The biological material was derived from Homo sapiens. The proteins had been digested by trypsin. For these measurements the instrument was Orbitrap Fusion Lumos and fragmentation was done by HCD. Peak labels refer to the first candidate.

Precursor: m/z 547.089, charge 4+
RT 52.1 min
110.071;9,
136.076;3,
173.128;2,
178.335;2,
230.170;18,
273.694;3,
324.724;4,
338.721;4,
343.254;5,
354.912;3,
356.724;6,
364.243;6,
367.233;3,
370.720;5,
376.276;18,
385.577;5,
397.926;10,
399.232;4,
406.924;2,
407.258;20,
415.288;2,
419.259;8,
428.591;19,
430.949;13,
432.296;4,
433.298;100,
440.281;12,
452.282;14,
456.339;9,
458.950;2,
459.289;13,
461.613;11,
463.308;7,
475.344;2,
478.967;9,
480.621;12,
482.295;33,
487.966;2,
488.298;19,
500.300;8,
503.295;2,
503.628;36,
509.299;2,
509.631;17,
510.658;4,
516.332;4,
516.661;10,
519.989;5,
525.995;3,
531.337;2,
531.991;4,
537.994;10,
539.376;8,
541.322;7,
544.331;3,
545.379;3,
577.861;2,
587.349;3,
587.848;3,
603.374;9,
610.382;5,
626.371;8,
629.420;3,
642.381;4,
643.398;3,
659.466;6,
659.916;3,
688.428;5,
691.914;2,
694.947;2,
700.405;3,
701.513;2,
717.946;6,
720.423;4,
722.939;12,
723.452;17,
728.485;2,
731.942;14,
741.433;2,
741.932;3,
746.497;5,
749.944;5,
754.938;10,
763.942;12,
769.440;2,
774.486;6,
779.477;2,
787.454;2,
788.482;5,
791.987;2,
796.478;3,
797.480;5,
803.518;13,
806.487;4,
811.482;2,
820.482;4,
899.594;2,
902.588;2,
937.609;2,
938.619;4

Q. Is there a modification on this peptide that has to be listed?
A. Yes, it carries a TMT 6/10/11-plex tag on the N-terminus, oxidation on M3, a TMT 6/10/11-plex tag on K6 and a TMT 6/10/11-plex tag on K14.

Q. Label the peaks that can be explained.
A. 376.28 = y1 +K[TMT6plex]; 433.30 = y2 +G; 273.69 = y3++ +I; 659.47 = y4 +I; 746.50 = y5 +S; 803.52 = y6 +G; 902.59 = y7 +V; 694.95 = y9++ +K[TMT6plex]E; 723.45 = y10++ +G; 791.99 = y11++ +H; 343.25 = b1 +[TMT6plex]-L; 456.34 = b2 +L; 603.37 = b3 +M[Oxidation]; 370.72 = b4++ +H; 399.23 = b5++ +G; 577.86 = b6++ +K[TMT6plex]; 385.58 = b6+++; 642.38 = b7++ +E; 428.59 = b7+++; 691.91 = b8++ +V; 461.61 = b8+++; 720.42 = b9++ +G; 480.62 = b9+++; 763.94 = b10++ +S; 509.63 = b10+++; 820.48 = b11++ +I; 415.29 = y2-H2O; 728.49 = y5-H2O; 539.38 = b3-CH4SO; 754.94 = b10-H2O++; 811.48 = b11-H2O++; 544.33 = GK[TMT6plex]E internal; 643.40 = GK[TMT6plex]EV internal; 110.07 = imm(H); 230.17 = cleaved tag

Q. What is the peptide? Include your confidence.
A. [TMT6plex]-LLM[Oxidation]HGK[TMT6plex]EVGSIIGK[TMT6plex] (confidence 99%)

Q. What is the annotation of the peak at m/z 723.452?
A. The ion y10++ accounts for m/z 723.452: the last 10 residues (GKEVGSIIGK), charge 2+.

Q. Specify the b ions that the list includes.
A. b1, b2, b3, b4, b5, b6, b7, b8, b9, b10 and b11.

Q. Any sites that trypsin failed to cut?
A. The sequence shows 1: after K6.

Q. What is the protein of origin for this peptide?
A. Poly(rC)-binding protein 1 (PCBP1, Q15365), residues 18 to 31; number of other genes with the same peptide: 2.